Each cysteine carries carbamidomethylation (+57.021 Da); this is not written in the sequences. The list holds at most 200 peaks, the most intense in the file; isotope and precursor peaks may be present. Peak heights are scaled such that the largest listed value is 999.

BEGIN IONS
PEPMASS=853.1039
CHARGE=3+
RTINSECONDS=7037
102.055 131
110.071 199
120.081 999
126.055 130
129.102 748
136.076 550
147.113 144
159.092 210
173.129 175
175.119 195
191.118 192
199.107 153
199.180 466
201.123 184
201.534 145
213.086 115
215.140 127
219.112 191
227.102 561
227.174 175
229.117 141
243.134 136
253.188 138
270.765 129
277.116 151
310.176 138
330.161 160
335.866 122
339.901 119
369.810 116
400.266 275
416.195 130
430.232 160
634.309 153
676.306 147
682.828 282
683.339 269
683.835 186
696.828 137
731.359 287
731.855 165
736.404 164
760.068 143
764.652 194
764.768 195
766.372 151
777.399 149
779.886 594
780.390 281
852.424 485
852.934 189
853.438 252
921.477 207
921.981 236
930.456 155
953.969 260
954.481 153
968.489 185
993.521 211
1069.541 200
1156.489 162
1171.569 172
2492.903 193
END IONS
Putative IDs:
  SLEEILNSIPPPPPPAM[Oxidation]ASEAGAPR, probable
Mods: oxidation on M17
Protein match: Structural maintenance of chromosomes protein 4 (Smc4, Q8CG47)
Organism: Mus musculus
Measured neutral mass: 2556.290 Da
Stretches of unproven order: S1-L2, E4-I5, L6-I9, P13-P24
Annotation: 102.06 immonium E | 173.13 a2 | 175.12 y1 | 201.12 b2 | 330.16 b3 | 634.31 y13++ | 682.83 y14++ | 731.36 y15++ | 731.86 y15++ M+1 | 779.89 y16++ | 780.39 y16++ M+1 | 993.52 y20++

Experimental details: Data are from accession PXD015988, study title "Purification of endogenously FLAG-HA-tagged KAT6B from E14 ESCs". The sample derives from Mus musculus. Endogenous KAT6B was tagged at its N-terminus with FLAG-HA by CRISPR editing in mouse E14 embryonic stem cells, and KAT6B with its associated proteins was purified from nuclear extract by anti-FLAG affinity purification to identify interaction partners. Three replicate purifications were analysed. Experimental condition: strain: E14 embryonic stem cells; material: nuclear extract; genotype: endogenous N-terminal FLAG-HA-tagged Kat6b; treatment: FLAG affinity purification, bait KAT6B; extract: anti-FLAG pull-down eluate, in-gel trypsin digest. The proteins were cleaved with trypsin. Peptides were fragmented with HCD and the spectra were recorded on Orbitrap Fusion Lumos.